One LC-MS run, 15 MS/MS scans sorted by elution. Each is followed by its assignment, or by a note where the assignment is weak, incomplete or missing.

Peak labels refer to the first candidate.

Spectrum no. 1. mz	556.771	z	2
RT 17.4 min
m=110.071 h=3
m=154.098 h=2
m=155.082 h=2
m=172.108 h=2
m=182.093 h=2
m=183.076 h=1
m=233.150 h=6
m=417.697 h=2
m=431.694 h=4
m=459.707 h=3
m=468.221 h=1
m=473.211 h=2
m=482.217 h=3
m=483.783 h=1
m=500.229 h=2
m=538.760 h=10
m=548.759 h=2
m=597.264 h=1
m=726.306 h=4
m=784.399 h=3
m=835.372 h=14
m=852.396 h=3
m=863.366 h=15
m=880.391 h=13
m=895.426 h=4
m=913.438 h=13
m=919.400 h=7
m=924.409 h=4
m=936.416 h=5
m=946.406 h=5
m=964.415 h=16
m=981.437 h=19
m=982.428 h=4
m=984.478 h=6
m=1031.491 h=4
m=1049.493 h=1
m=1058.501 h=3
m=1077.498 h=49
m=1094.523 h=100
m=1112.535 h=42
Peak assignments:
233.150	y2+ +TL
784.399	y6+
913.438	y7+ +E
984.478	y8+ +A
880.391	b7+
981.437	b8+ +T
895.426	y7-H2O+
182.093	b2-H2O+
183.076	b2-NH3+
597.264	b5-NH3+
726.306	b6-NH3+
863.366	b7-NH3+
431.694	b7-H2O++
964.415	b8-NH3+
482.217	b8-H2O++
172.108	a2+
852.396	a7+
1112.535	prec+
110.071	imm(H)
Sequences that fit:
* QAEEREHTL (99%)
Modifications: none
Calculated mass: 1111.5258 Da
Protein: TRIO and F-actin-binding protein (TRIOBP, Q9H2D6)
Species: Homo sapiens
Observed mass: 1111.527 Da

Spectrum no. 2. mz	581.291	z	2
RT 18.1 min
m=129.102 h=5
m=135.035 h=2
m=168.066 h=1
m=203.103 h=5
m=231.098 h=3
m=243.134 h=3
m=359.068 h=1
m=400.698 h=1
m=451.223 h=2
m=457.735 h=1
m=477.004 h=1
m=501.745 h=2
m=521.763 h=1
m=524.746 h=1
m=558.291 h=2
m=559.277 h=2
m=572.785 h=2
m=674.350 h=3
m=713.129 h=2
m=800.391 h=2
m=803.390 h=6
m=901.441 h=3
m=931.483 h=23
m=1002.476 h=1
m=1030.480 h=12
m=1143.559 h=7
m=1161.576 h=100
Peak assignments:
674.350	y5+
803.390	y6+ +E
931.483	y7+ +K
231.098	b2+ +TE
901.441	b7+
451.223	b7++
1030.480	b8+ +E
243.134	y2-H2O+
457.735	y7-NH3++
521.763	y8-H2O++
203.103	a2+
1161.576	prec+
Sequences that fit:
* TEKEREQEL (99%)
Modifications: none
Calculated mass: 1160.5673 Da
Protein: RNA polymerase-associated protein RTF1 homolog (RTF1, Q92541)
Species: Homo sapiens
Observed mass: 1160.567 Da

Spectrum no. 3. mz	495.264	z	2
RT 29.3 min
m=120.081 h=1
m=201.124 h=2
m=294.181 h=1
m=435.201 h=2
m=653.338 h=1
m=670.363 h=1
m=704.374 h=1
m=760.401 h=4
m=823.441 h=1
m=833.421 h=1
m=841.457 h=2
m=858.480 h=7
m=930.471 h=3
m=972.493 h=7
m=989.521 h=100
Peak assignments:
704.374	y6+
833.421	y7+ +E
670.363	b5+
653.338	b5-NH3+
823.441	b7-NH3+
989.521	prec+
Sequences that fit:
* REVERVAM (90%)
Modifications: none
Calculated mass: 988.5124 Da
Protein: TNF receptor-associated factor 2 (TRAF2, Q12933)
Species: Homo sapiens
Observed mass: 988.513 Da

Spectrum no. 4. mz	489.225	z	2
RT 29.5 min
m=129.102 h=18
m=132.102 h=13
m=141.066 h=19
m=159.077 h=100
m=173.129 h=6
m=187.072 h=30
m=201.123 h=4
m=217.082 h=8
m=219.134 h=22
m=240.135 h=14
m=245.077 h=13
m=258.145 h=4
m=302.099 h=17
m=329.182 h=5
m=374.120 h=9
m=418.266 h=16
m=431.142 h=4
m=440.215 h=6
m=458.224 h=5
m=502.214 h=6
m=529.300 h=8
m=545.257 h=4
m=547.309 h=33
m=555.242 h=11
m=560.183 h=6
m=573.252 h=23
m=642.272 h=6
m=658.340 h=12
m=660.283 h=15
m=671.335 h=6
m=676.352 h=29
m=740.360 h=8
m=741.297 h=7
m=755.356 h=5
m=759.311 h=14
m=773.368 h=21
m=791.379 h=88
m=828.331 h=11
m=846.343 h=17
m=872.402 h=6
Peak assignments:
132.102	y1+ +L
219.134	y2+ +S
418.266	y4+ +KA
547.309	y5+ +E
676.352	y6+ +E
791.379	y7+ +D
187.072	b2+ +DA
302.099	b3+ +D
431.142	b4+ +E
560.183	b5+ +E
759.311	b7+ +KA
846.343	b8+ +S
201.123	y2-H2O+
529.300	y5-H2O+
658.340	y6-H2O+
773.368	y7-H2O+
828.331	b8-H2O+
159.077	a2+
217.082	internal DE-CO
240.135	internal EK-H2O
245.077	internal DE
258.145	internal EK
329.182	internal EKA
374.120	internal DEE
458.224	internal EEKA
502.214	internal DEEK
Sequences that fit:
* DADEEKASL (99%)
Modifications: none
Calculated mass: 976.4349 Da
Protein: CAP-Gly domain-containing linker protein 1 (CLIP1, P30622)
Species: Homo sapiens
Observed mass: 976.435 Da

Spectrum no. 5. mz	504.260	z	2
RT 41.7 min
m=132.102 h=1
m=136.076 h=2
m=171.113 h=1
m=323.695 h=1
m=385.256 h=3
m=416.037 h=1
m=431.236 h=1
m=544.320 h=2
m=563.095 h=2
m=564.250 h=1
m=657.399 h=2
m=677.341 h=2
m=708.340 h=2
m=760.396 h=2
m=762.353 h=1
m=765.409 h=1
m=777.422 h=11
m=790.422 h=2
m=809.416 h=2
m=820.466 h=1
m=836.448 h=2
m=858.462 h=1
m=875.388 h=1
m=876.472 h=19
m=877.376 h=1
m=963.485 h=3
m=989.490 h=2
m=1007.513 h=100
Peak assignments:
777.422	y6+
858.462	b7+
760.396	y6-NH3+
1007.513	prec+
Sequences that fit:
* TEIRMARM (90%)
Modifications: none
Calculated mass: 1006.5052 Da
Protein: Large ribosomal subunit protein uL30 (RPL7, P18124)
Species: Homo sapiens
Observed mass: 1006.505 Da

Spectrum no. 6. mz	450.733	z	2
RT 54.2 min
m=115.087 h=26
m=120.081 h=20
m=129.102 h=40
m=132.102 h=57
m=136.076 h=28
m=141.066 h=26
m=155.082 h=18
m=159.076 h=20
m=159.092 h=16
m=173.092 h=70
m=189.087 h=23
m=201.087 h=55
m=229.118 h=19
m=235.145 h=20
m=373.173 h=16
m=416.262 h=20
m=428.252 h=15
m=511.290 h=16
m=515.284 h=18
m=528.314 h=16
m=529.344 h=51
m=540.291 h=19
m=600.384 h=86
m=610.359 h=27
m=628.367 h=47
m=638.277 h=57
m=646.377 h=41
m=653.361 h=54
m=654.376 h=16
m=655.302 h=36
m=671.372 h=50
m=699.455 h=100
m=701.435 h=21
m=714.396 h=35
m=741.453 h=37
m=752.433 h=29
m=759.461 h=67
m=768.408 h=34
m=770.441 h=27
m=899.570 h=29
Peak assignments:
528.314	y5+
714.396	y6+ +W
229.118	y2-NH3+
511.290	y5-NH3+
159.076	a2+
159.092	imm(W)
Sequences that fit:
* GEWKGPQV (90%)
Modifications: none
Calculated mass: 899.4501 Da
Protein: Neuroblast differentiation-associated protein AHNAK (AHNAK, Q09666)
Species: Homo sapiens
Observed mass: 899.451 Da
Likely co-fragmented peptide: AALDKATVL, 2+, precursor 451.27. Ions: y1+ 132.102, y6+ 646.377, b7+ 671.372, y7+ 759.461, b8+ 770.441

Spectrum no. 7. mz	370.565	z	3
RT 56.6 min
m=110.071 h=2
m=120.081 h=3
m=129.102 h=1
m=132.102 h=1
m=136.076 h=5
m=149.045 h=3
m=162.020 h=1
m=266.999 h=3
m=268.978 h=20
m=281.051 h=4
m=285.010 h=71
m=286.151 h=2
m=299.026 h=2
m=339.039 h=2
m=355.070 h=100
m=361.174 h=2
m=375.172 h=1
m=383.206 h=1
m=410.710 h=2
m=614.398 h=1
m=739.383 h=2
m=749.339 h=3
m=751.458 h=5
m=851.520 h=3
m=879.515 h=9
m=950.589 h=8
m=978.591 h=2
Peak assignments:
132.102	y1+ +L
614.398	y5+
286.151	b2+ +RE
383.206	b3+ +P
751.458	b6+ +LVR
879.515	b7+ +Q
978.591	b8+ +V
851.520	a7+
950.589	a8+
Sequences that fit:
* REPLVRQVL (90%)
Modifications: none
Calculated mass: 1108.6717 Da
Protein: Transcription elongation factor SPT6 (SUPT6H, Q7KZ85)
Species: Homo sapiens
Observed mass: 1108.673 Da

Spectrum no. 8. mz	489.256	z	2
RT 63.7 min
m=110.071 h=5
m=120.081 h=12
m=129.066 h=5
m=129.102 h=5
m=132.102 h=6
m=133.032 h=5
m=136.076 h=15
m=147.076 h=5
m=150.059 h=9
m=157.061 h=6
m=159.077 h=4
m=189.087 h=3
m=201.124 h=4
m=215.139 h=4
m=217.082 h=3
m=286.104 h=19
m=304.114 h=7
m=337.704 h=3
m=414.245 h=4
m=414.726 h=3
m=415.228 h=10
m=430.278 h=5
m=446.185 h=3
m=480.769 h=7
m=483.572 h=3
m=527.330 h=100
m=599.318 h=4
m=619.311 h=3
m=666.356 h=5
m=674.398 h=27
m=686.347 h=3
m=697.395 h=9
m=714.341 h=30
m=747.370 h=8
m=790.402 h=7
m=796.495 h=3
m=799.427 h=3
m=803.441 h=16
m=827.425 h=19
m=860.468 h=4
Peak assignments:
132.102	y1+ +L
430.278	y4+ +AAR
527.330	y5+ +P
674.398	y6+ +F
337.704	y6++
803.441	y7+ +E
304.114	b3+ +SSE
157.061	b2-H2O+
286.104	b3-H2O+
147.076	a2+
189.087	internal SE-CO
217.082	internal SE
120.081	imm(F)
Sequences that fit:
* SSEFPAARL (99%)
Modifications: none
Calculated mass: 976.4978 Da
Protein: BCL-6 corepressor (BCOR, Q6W2J9)
Species: Homo sapiens
Observed mass: 976.497 Da

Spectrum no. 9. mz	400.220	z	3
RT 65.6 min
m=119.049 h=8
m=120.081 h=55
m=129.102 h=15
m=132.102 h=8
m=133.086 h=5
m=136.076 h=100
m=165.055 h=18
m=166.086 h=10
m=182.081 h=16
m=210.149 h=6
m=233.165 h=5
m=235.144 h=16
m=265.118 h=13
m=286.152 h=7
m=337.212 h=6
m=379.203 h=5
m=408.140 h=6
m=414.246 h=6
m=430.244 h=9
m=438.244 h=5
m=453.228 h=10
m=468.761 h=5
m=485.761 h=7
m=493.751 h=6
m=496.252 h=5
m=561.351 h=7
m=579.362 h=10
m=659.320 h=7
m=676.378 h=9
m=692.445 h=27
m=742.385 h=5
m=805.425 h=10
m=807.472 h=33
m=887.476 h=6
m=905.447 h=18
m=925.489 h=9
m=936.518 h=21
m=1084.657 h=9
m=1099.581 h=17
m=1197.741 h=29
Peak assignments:
132.102	y1+ +L
579.362	y4+ +RYK
692.445	y5+ +L
807.472	y6+ +D
936.518	y7+ +E
468.761	y7++
1099.581	y8+ +Y
561.351	y4-H2O+
235.144	a2+
408.140	internal YED
136.076	imm(Y)
Sequences that fit:
* VYEDLRYKL (99%)
Modifications: none
Calculated mass: 1197.6394 Da
Protein: Ubiquitin-conjugating enzyme E2 C (UBE2C, O00762)
Species: Homo sapiens
Observed mass: 1197.638 Da

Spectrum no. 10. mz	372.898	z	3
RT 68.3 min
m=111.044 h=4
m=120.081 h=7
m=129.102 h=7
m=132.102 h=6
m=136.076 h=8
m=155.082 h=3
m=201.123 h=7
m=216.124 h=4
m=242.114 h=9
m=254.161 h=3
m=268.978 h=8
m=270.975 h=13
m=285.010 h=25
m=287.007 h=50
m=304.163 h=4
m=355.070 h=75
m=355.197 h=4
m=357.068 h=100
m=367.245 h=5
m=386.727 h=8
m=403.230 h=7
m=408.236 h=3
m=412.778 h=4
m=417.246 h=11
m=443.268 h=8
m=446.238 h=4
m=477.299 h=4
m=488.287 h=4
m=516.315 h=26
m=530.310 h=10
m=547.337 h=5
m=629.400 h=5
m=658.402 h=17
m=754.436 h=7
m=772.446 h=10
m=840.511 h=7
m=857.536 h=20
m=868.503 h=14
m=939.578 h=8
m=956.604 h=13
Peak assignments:
132.102	y1+ +I
417.246	y3+ +ER
516.315	y4+ +V
629.400	y5+ +L
488.287	b4+
136.076	imm(Y)
Sequences that fit:
* KYPVLVERI (90%)
Modifications: none
Calculated mass: 1115.6703 Da
Observed mass: 1115.672 Da

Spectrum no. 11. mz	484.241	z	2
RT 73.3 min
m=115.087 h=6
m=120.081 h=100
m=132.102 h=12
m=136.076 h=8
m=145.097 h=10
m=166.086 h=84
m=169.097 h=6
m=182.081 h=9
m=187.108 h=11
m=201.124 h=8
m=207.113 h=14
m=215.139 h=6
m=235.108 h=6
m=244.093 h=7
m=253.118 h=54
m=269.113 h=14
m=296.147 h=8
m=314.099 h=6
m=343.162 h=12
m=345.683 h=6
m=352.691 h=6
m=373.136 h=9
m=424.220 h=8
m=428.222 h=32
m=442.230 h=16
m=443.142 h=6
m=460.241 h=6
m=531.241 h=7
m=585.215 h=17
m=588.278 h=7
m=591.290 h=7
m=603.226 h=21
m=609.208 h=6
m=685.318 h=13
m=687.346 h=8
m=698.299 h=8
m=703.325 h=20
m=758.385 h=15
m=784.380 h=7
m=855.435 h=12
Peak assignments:
166.086	y1+ +F
460.241	b5+
703.325	b7+ +QD
343.162	b4-H2O+
442.230	b5-H2O+
685.318	b7-H2O+
784.380	b8-H2O+
145.097	a2+
169.097	internal SV-H2O
187.108	internal SV
244.093	internal QD
120.081	imm(F)
Sequences that fit:
* TATSVQDVF (90%)
Modifications: none
Calculated mass: 966.4658 Da
Protein: Protein HID1 (HID1, Q8IV36)
Species: Homo sapiens
Observed mass: 966.467 Da

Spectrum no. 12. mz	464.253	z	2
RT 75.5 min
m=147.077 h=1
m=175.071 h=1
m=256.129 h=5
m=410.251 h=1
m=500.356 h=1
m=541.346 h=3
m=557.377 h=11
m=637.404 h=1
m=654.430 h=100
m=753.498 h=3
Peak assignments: nothing assigned
Sequences that fit:
* MDIVVHTL (60%)
* other (40%)
Observed mass: 926.491 Da

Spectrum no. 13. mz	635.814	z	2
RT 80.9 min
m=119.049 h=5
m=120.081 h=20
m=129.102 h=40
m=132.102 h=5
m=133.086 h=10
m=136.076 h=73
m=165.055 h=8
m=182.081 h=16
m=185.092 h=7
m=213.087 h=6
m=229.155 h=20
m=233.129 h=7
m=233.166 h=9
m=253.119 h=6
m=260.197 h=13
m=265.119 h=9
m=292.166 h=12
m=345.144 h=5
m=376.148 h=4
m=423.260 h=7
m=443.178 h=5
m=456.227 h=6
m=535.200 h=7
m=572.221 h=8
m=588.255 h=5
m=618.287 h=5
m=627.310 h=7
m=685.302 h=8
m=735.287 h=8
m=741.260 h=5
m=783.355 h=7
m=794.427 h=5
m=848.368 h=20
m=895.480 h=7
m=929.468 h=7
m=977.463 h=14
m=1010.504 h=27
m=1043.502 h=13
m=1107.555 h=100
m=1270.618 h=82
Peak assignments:
132.102	y1+ +L
260.197	y2+ +K
423.260	y3+ +Y
794.427	y6+ +EEI
895.480	y7+ +T
1010.504	y8+ +D
1107.555	y9+ +P
376.148	b3+ +YPD
735.287	b6+ +TEE
848.368	b7+ +I
233.129	a2+
1270.618	prec+
185.092	internal PD-CO
213.087	internal PD
292.166	internal YK
443.178	internal PDTE
572.221	internal PDTEE
685.302	internal PDTEEI
136.076	imm(Y)
Sequences that fit:
* YPDTEEIYKL (99%)
Modifications: none
Calculated mass: 1269.6129 Da
Protein: Calmodulin-regulated spectrin-associated protein 1 (CAMSAP1, Q5T5Y3)
Species: Homo sapiens
Observed mass: 1269.613 Da

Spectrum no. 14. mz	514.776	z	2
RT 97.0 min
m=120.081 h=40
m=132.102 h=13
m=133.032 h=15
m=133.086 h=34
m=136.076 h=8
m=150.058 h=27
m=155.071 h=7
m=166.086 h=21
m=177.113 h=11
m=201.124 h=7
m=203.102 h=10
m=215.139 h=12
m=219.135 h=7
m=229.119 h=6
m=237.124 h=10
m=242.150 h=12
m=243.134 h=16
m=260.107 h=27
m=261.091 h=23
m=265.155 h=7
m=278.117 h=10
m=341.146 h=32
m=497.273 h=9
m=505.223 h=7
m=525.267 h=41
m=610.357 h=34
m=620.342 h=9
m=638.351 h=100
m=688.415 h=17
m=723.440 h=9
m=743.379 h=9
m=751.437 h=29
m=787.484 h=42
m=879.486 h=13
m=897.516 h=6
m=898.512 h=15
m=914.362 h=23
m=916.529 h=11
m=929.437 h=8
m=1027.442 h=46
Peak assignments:
150.058	y1+ +M
278.117	y2+ +Q
525.267	b6+
638.351	b7+ +L
751.437	b8+ +L
879.486	b9+ +Q
260.107	y2-H2O+
261.091	y2-NH3+
620.342	b7-H2O+
497.273	a6+
610.357	a7+
723.440	a8+
341.146	internal PAGD
Sequences that fit:
* LPAGDALLQM (85%)
* other (15%)
Modifications: none
Calculated mass: 1027.5372 Da
Protein: Elongation factor 2 (EEF2, P13639)
Species: Homo sapiens
Observed mass: 1027.537 Da

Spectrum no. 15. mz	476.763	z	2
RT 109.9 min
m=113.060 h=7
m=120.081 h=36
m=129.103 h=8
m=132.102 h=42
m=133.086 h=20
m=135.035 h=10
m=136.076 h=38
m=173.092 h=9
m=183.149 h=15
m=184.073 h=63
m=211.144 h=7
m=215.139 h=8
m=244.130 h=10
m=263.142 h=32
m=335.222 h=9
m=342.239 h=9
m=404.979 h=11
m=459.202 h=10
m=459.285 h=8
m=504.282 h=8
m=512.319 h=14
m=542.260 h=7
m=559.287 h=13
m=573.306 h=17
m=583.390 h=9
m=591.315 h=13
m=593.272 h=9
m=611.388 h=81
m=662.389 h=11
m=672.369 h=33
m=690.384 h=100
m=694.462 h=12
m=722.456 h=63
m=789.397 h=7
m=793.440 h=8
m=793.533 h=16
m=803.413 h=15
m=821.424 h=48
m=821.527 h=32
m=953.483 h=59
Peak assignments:
132.102	y1+ +L
263.142	y2+ +M
244.130	b2+ +KD
504.282	b4+ +FL
591.315	b5+ +S
690.384	b6+ +V
821.424	b7+ +M
573.306	b5-H2O+
672.369	b6-H2O+
803.413	b7-H2O+
662.389	a6+
120.081	imm(F)
Sequences that fit:
* KDFLSVML (99%)
Modifications: none
Calculated mass: 951.5099 Da
Protein: Glutathione S-transferase kappa 1 (GSTK1, Q9Y2Q3)
Species: Homo sapiens
Observed mass: 951.511 Da

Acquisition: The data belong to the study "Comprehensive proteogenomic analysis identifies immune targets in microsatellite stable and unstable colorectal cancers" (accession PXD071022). Origin (species): Homo sapiens. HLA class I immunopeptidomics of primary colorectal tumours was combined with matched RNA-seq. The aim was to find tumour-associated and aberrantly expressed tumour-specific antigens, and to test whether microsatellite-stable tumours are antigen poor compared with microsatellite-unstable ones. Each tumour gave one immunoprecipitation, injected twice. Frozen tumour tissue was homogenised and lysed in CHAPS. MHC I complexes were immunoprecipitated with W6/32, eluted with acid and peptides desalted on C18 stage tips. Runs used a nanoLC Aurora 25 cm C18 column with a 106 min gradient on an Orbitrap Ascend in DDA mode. Experimental condition: material: primary tumor tissue (large intestine); clinical group: colorectal adenocarcinoma; extract: HLA class I peptides (W6/32 immunoprecipitation). Note that the peptides were measured with no protease digestion. Instrument | Orbitrap Ascend.